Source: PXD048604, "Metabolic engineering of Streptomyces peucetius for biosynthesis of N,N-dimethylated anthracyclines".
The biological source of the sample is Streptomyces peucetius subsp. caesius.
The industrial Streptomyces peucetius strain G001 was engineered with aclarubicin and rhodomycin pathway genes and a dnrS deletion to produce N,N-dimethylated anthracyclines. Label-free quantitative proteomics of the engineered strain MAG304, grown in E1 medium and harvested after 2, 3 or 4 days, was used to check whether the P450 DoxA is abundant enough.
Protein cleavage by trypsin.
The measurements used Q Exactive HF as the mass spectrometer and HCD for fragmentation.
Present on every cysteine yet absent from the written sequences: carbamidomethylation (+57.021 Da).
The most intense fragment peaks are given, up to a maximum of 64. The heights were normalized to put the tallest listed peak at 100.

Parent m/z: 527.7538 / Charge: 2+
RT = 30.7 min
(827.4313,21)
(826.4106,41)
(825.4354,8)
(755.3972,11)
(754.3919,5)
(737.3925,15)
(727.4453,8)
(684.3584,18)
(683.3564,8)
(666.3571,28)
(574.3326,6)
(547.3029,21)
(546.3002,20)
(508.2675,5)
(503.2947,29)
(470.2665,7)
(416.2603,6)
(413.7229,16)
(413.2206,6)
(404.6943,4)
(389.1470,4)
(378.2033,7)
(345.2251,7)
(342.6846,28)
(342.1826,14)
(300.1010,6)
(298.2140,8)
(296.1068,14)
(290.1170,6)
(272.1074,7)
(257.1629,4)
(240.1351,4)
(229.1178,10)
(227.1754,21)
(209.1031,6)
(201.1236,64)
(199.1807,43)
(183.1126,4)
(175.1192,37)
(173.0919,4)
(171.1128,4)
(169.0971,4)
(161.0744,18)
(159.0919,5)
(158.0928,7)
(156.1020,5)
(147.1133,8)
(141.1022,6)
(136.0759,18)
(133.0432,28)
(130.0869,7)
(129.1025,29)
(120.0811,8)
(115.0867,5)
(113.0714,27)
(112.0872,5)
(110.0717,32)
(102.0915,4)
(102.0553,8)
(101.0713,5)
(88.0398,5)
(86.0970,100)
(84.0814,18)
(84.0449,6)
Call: DICYSAAVR (0.99)
Modified residues: only the fixed ones; Calculated mass: 1053.4913 Da; Precursor error: +1.6 ppm; Intensity explained: 38%; Bonds covered: 6 of 8; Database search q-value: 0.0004; Measured neutral mass: 1053.493 Da; Residues the ladder does not order: D1-I2, A7-V8
Peak identities:
175.1192,y1
345.2251,y3
416.2603,y4
503.2947,y5
666.3571,y6
229.1178,b2
389.1470,b3
158.0928,y1-NH3
257.1629,y2-NH3
404.6943,y7-H2O^2
88.0398,a1
201.1236,a2
86.0970,immonium L/I
112.0872,immonium R-NH3
133.0432,immonium C(cam)
136.0759,immonium Y